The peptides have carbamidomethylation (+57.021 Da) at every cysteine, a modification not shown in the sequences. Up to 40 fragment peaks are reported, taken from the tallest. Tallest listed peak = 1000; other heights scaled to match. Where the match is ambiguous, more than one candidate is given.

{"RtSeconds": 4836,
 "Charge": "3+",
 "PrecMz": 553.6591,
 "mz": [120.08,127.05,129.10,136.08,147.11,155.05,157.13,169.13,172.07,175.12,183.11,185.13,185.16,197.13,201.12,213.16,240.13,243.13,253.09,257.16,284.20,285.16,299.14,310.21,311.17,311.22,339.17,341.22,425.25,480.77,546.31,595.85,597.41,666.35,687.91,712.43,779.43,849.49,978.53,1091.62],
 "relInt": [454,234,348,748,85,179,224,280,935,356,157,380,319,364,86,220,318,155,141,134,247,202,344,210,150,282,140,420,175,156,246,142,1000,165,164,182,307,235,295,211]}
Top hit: GNIALVIEHDPLVIR
Est. probability: 99%
Calculated monoisotopic mass: 1657.9515 Da; Intensity explained: 58%; Cleavages seen: 9 of 14; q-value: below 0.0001; From protein: UvrABC system protein A (uvrA, Q1D9R5); Position in protein: 521-535; Species: Myxococcus xanthus; Measured neutral mass: 1657.955 Da; Order not fixed by the main ion series: G1-N2, A4-L5, P11-I14
Peak labels: y(5) = 597.41 | b(2) = 172.07 | internal IA = 185.13 | y(1) = 175.12 | internal LV-CO = 185.16 | y(8) = 978.53 | internal ALV = 284.20 | y(9)^2+ = 546.31 | y(7) = 849.49 | internal IA-CO = 157.13 | internal LV = 213.16 | y(9) = 1091.62 | internal PLV = 310.21 | b(3) = 285.16 | y(6) = 712.43 | b(2)-NH3 = 155.05 | y(7)^2+ = 425.25 | y(12)^2+ = 687.91 | y(8)-H2O^2+ = 480.77 | internal IE = 243.13 | y(10)^2+ = 595.85 | internal HD = 253.09 | b(4)-NH3 = 339.17 | a(3) = 257.16

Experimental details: organism=Myxococcus xanthus DK 1622. The sample: strain: DK1622 derivative. The digesting enzyme was trypsin. For these measurements the instrument was Q Exactive.